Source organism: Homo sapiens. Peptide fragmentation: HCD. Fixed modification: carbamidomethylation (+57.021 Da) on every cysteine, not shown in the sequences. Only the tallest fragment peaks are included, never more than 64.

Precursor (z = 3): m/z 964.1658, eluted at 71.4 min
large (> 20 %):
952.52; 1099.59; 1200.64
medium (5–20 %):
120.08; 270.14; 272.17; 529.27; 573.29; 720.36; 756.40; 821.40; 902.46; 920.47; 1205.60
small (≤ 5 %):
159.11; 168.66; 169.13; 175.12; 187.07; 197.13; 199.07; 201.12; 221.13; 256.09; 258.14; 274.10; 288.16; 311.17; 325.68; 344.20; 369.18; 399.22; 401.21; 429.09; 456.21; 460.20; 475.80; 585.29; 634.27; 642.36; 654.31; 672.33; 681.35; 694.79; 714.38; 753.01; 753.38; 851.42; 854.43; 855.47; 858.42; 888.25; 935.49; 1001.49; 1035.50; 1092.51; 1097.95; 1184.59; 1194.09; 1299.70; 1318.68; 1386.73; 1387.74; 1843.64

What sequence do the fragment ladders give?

The precursor ion at m/z 964.1658 carries charge 3+, so its neutral mass is 2889.476 Da.

y ions, from the C-terminus, starting at water plus a proton (19.018):
y1 175.12: +156.10 = R
y2 272.17: +97.05 = P
y3 401.21: +129.04 = E
y4 529.27: +128.06 = Q
y5 642.36: +113.09 = L/I
y6 756.40: +114.04 = N
y7 855.47: +99.07 = V
y8 952.52: +97.05 = P
y9 1099.59: +147.07 = F
y10 1200.64: +101.05 = T
y11 1299.70: +99.06 = V
y12 1386.73: +87.03 = S
Subtracting the last y ion from MH+: 1503.75 = an unread stretch

b series, reading in from the N-terminus, initial value a proton (1.007):
b? 460.20: +459.19 = an unread stretch
b? 573.29: +113.09 = L/I
b? 720.36: +147.07 = F
b? 821.40: +101.04 = T
b? 920.47: +99.07 = V
b? 1035.50: +115.03 = a mass that would fit D
b? 1092.51: +57.01 = G
b? 1205.60: +113.09 = L/I
b? 1318.68: +113.08 = L/I

b 1318.68 plus y 1386.73 differs from the neutral mass plus two protons by 186.08 = possibly W, or A + D, or E + G

These steps get as far as {459.19}LFTV{115.03}GLL{186.08}SVTFPVNLQEPR, leaving the gaps open. I and L are not distinguished.

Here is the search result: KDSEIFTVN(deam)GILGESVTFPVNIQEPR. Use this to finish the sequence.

459.19 = KDSE (calculated 459.197)
115.03 = N(deam) (calculated 115.027)
186.08 = GE (calculated 186.064)
Whole peptide: calculated 2889.476 Da, measured 2889.476.

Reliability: 0.99
What each peak is: y1 175.12, y2 272.17, y3 401.21, y4 529.27, y5 642.36, y6 756.40, y7 855.47, y8 952.52, y9 1099.59, y10 1200.64, y11 1299.70, y12 1386.73, b4 460.20, b5 573.29, b6 720.36, b7 821.40, b8 920.47, b9 1035.50, b10 1092.51, b11 1205.60, b12 1318.68, y8-NH3 935.49, b8-H2O 902.46, int(PV-CO) 169.13, int(GE) 187.07, int(PV) 197.13, int(TV) 201.12, int(GES-H2O) 256.09, int(SVT-H2O) 270.14, int(GES) 274.10, int(SVT) 288.16, int(PVN) 311.17, int(FPV) 344.20, int(N(deam)GIL) 399.22, int(PVNIQE) 681.35, Imm-F 120.08, y12 isotope 1387.74